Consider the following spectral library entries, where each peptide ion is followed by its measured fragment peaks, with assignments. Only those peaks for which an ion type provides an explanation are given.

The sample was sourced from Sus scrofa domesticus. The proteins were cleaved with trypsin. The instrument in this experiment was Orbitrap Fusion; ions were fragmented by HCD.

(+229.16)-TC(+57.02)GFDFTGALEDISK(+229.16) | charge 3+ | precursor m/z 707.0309
mz=120.081, y=56, ion=imm F
mz=141.066, y=3, ion=int TG-H2O
mz=157.133, y=6, ion=int AL-CO
mz=159.076, y=6, ion=int TG
mz=185.128, y=3, ion=int AL
mz=201.123, y=6, ion=int IS
mz=215.139, y=8, ion=int LE-CO
mz=227.065, y=4, ion=int ED-H2O
mz=230.113, y=3, ion=int TGA
mz=230.170, y=39, ion=whole tag
mz=235.107, y=3, ion=int FD-CO
mz=243.133, y=8, ion=int LE
mz=245.076, y=7, ion=int ED
mz=263.102, y=4, ion=int FD
mz=303.223, y=3, ion=a1
mz=331.218, y=5, ion=b1
mz=358.160, y=12, ion=int LED
mz=376.275, y=59, ion=y1
mz=445.298, y=3, ion=y2-H2O
mz=463.307, y=100, ion=y2
mz=491.251, y=5, ion=b2
mz=548.269, y=22, ion=b3
mz=576.391, y=34, ion=y3
mz=667.342, y=6, ion=a4
mz=691.417, y=38, ion=y4
mz=695.337, y=28, ion=b4
mz=802.450, y=8, ion=y5-H2O
mz=810.365, y=98, ion=b5
mz=820.460, y=28, ion=y5
mz=929.432, y=4, ion=a6
mz=933.543, y=5, ion=y6
mz=957.432, y=20, ion=b6
mz=1040.461, y=3, ion=b7-H2O
mz=1058.480, y=9, ion=b7
mz=1097.501, y=3, ion=b8-H2O
mz=1115.500, y=15, ion=b8
mz=1158.541, y=8, ion=a9
mz=1186.536, y=19, ion=b9
Probability correct: 99%

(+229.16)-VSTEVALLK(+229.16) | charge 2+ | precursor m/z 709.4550
mz=102.055, y=3, ion=imm E
mz=230.170, y=100, ion=whole tag
mz=301.243, y=22, ion=a1
mz=329.239, y=24, ion=b1
mz=376.276, y=44, ion=y1
mz=416.272, y=5, ion=b2
mz=489.361, y=9, ion=y2
mz=517.316, y=4, ion=b3
mz=602.443, y=8, ion=y3
mz=646.360, y=21, ion=b4
mz=673.482, y=16, ion=y4
mz=700.448, y=3, ion=precursor-H2O 2+
mz=745.432, y=11, ion=b5
mz=772.551, y=9, ion=y5
mz=816.467, y=19, ion=b6
mz=901.588, y=4, ion=y6
mz=929.551, y=14, ion=b7
mz=1042.645, y=4, ion=b8
mz=1089.675, y=7, ion=y8
Probability correct: 99%

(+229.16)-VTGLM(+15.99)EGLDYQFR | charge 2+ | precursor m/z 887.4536
mz=120.081, y=8, ion=imm F
mz=136.076, y=11, ion=imm Y
mz=158.092, y=5, ion=y1-NH3
mz=175.119, y=21, ion=y1
mz=230.170, y=94, ion=whole tag
mz=301.244, y=24, ion=a1
mz=305.161, y=7, ion=y2-NH3
mz=322.187, y=3, ion=y2
mz=329.238, y=27, ion=b1
mz=430.286, y=10, ion=b2
mz=487.307, y=11, ion=b3
mz=572.396, y=9, ion=a4
mz=600.391, y=16, ion=b4
mz=613.308, y=44, ion=y4
mz=683.426, y=5, ion=b5-CH4SO
mz=855.455, y=100, ion=precursor-CH4SO 2+
mz=869.490, y=6, ion=b7-CH4SO
mz=898.440, y=12, ion=y7
mz=933.491, y=3, ion=b7
mz=982.577, y=3, ion=b8-CH4SO
mz=1027.490, y=4, ion=y8
mz=1097.599, y=17, ion=b9-CH4SO
mz=1161.593, y=3, ion=b9
mz=1280.628, y=6, ion=y11-CH4SO
mz=1381.666, y=8, ion=y12-CH4SO
Probability correct: 99%

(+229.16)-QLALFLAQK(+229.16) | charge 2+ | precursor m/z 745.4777
mz=101.071, y=4, ion=imm Q
mz=120.081, y=13, ion=imm F
mz=230.170, y=100, ion=whole tag
mz=330.234, y=12, ion=a1
mz=358.229, y=31, ion=b1
mz=376.276, y=83, ion=y1
mz=443.319, y=5, ion=a2
mz=471.313, y=17, ion=b2
mz=504.335, y=13, ion=y2
mz=542.350, y=29, ion=b3
mz=575.372, y=20, ion=y3
mz=655.434, y=24, ion=b4
mz=688.456, y=14, ion=y4
mz=736.969, y=4, ion=precursor-NH3 2+
mz=774.507, y=3, ion=a5
mz=802.503, y=16, ion=b5
mz=835.524, y=13, ion=y5
mz=915.587, y=10, ion=b6
mz=948.608, y=9, ion=y6
mz=986.621, y=6, ion=b7
mz=1019.644, y=11, ion=y7
mz=1132.726, y=6, ion=y8
Probability correct: 99%